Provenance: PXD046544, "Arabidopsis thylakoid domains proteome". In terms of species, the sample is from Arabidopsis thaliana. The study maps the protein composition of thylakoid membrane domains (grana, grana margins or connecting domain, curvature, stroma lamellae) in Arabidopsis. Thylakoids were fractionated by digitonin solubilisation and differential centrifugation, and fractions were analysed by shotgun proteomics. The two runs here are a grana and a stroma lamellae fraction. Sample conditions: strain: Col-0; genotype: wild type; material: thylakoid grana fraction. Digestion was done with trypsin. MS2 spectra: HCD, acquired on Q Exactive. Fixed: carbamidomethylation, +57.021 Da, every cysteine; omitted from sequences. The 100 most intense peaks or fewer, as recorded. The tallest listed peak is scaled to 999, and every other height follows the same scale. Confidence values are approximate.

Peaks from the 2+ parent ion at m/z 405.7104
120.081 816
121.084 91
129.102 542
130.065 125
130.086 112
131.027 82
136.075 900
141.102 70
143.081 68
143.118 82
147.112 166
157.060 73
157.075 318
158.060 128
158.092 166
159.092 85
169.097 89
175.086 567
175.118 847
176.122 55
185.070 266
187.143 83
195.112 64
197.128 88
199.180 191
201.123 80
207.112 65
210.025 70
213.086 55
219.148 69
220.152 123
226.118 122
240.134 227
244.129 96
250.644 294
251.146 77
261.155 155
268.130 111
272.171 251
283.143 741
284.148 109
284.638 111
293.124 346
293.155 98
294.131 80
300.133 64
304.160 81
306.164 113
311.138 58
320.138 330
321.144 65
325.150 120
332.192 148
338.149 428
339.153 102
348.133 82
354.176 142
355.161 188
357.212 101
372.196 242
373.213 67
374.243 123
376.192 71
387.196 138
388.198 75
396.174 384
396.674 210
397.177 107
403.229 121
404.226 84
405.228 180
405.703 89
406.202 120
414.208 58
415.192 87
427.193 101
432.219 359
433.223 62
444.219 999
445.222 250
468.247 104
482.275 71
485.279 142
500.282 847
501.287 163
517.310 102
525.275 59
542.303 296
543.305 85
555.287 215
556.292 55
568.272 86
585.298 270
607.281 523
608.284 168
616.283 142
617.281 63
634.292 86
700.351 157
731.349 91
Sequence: FYPAANK
Match confidence: 0.95
Elemental formula: C39H55N9O10; Calculated monoisotopic mass: 809.4072 Da; Precursor mass error: -1.2 ppm; Explained intensity: 31%; Cleavages seen: 5 of 6; Precursor neutral mass: 809.406 Da; Order not shown by the fragments: F1-Y2
Fragment matches:
imm. F	120.081
imm. F M+1	121.084
y1-H2O	129.102
y1-NH3	130.086
imm. Y	136.075
y1	147.112
int PAA	240.134
y2-NH3	244.129
y5^2	250.644
y5^2 M+1	251.146
y2	261.155
a2	283.143
a2 M+1	284.148
b2	311.138
y3	332.192
int PAAN	354.176
y4	403.229
y5	500.282
y5 M+1	501.287